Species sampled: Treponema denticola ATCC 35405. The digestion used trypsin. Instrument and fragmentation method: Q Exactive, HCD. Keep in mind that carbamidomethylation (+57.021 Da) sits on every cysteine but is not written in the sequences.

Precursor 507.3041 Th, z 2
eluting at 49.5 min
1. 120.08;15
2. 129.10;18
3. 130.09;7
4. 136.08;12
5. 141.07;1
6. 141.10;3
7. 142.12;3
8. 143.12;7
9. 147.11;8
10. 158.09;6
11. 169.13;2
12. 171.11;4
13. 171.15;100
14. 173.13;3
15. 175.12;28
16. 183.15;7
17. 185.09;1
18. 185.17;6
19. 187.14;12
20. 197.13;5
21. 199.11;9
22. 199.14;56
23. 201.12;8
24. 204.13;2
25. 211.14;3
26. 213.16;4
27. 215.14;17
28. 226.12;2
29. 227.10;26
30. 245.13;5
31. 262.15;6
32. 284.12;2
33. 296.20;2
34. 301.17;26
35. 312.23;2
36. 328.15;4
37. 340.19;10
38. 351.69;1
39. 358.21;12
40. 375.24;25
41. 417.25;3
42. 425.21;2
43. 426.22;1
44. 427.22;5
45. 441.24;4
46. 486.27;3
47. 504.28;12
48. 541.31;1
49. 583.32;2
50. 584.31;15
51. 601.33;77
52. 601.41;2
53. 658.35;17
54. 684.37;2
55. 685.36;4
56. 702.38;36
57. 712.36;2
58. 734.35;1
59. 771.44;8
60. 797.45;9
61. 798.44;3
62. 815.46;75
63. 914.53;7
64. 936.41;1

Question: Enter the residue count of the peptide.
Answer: 9 residues long.

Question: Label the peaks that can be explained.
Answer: 175.12 [y1] | 262.15 [y2] | 375.24 [y3] | 504.28 [y4] | 601.33 [y5] | 301.17 [y5(2+)] | 702.38 [y6] | 351.69 [y6(2+)] | 815.46 [y7] | 914.53 [y8] | 199.14 [b2] | 312.23 [b3] | 158.09 [y1-17] | 245.13 [y2-17] | 358.21 [y3-17] | 486.27 [y4-18] | 583.32 [y5-18] | 584.31 [y5-17] | 684.37 [y6-18] | 685.36 [y6-17] | 797.45 [y7-18] | 171.15 [a2] | 171.11 [internal TP-28] | 173.13 [internal IS-28] | 185.17 [internal VI-28] | 187.14 [internal IT-28] | 197.13 [internal IT-18] | 199.11 [internal TP] | 201.12 [internal IS] | 213.16 [internal VI] | 215.14 [internal IT] | 227.10 [internal PE] | 328.15 [internal TPE] | 340.19 [internal PEI] | 427.22 [internal PEIS] | 441.24 [internal ITPE]

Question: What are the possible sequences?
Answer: VVITPEISR (99%)

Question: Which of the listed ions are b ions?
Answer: b2 and b3.

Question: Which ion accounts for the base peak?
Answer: The peak at m/z 171.15 is the ion a2, which here means the first 2 residues (VV), charge 1+, minus CO.

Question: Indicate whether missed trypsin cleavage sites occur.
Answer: No missed sites.